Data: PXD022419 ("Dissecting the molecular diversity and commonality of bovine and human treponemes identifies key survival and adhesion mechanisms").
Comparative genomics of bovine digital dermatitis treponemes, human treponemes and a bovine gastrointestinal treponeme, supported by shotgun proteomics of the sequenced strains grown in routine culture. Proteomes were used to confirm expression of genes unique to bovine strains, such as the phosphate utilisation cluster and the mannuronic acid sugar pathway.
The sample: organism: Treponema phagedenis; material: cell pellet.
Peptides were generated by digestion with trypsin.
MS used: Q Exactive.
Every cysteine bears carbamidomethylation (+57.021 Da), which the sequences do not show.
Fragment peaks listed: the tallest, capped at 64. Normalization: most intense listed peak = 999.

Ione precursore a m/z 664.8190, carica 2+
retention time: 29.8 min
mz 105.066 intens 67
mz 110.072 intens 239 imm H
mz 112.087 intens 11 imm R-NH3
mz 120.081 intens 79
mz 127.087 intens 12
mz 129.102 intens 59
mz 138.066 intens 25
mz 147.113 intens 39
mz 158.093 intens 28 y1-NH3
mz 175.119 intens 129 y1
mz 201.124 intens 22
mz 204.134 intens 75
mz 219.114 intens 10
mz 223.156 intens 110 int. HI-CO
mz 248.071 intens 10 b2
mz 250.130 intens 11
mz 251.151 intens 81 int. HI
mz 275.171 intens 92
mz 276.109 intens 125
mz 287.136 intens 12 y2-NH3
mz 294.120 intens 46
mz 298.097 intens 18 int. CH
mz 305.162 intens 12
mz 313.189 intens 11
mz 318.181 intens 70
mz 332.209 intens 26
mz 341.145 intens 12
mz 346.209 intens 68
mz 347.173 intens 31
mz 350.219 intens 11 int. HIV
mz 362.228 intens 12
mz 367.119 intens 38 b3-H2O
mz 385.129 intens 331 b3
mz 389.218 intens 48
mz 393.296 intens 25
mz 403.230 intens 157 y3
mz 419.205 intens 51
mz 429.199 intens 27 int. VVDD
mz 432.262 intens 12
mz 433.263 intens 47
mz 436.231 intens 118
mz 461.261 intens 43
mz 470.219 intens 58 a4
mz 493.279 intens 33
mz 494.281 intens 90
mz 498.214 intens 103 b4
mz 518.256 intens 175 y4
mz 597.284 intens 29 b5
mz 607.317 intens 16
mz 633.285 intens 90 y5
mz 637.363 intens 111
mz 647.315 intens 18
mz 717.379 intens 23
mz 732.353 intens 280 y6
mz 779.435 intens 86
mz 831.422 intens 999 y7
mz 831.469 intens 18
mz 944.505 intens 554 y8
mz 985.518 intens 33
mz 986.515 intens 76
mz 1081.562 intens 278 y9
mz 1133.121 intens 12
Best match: SCHIVVDDVER
Estimated probability: 99%
Elemental formula: C54H89N17O20S; Error: +3.3 ppm; Intensity explained: 68%; Bond coverage: 8 of 10; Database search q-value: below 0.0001